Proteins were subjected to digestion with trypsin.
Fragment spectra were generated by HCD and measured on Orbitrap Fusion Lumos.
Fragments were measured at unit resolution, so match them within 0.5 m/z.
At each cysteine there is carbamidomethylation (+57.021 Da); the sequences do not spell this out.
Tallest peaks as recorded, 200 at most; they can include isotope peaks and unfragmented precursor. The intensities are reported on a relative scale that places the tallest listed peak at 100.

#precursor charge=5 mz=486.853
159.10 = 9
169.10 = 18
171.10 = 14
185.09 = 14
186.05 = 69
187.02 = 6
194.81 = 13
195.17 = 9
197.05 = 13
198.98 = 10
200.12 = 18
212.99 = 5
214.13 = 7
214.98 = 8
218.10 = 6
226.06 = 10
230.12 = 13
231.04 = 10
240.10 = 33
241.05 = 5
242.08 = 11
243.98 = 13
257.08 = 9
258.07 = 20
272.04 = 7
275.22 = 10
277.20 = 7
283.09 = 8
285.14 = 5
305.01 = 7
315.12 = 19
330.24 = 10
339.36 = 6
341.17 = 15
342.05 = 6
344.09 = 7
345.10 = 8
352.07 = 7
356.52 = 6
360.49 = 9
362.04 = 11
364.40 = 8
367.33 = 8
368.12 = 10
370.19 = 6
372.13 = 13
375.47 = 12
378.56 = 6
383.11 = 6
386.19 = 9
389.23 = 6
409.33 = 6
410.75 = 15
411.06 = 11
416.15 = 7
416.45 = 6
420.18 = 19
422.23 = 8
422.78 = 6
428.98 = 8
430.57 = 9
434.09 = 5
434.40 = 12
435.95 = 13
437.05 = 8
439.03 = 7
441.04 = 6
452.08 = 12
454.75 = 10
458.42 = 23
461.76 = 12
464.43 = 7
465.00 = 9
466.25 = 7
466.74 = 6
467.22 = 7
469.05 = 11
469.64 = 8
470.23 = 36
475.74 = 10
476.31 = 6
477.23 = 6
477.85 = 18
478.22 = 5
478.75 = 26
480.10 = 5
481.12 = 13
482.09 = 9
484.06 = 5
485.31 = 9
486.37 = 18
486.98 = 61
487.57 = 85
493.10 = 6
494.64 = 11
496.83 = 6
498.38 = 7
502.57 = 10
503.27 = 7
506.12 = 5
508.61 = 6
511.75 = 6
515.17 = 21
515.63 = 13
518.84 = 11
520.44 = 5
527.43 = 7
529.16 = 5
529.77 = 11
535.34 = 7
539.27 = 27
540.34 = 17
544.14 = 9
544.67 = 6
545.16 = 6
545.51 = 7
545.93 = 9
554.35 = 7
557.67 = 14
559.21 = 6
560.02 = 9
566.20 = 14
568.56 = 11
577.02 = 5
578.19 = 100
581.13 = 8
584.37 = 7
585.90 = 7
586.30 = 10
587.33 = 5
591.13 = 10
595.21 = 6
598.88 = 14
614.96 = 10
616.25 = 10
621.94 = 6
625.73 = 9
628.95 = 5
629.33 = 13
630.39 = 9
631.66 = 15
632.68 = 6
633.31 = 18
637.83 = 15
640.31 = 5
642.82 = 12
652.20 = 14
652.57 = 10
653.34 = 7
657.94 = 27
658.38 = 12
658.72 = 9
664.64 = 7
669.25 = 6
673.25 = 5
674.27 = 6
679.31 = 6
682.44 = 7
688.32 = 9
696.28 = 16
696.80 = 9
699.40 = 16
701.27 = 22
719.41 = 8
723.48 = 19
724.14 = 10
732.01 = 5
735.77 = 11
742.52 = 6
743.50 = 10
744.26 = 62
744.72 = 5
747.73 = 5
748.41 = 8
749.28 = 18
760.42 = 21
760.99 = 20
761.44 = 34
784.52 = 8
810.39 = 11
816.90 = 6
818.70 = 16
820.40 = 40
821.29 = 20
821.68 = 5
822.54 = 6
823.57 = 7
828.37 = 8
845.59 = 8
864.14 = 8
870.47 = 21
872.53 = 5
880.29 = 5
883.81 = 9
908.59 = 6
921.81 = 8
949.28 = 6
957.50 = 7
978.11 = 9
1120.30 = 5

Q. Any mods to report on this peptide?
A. No reportable modification.

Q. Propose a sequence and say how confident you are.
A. AVAAQEEPDKEGKEKPHAGVSPR
Est. probability: 99%

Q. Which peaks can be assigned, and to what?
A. y4+ at 458.42 | y5+ +G at 515.17 | y6+ +A at 586.30 | y7+ +H at 723.48 | y8+ +P at 820.40 | y14++ at 760.42 | y16+++ +PD at 578.19 | b2+ +AV at 171.10 | b3+ +A at 242.08 | b7+ at 699.40 | y6+ isotope at 587.33 | y8+ isotope at 821.29

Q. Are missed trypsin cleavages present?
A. 2 (after K10 and K13).

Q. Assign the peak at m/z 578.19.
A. m/z 578.19 represents y16+++, namely the last 16 residues (PDKEGKEKPHAGVSPR), charge 3+.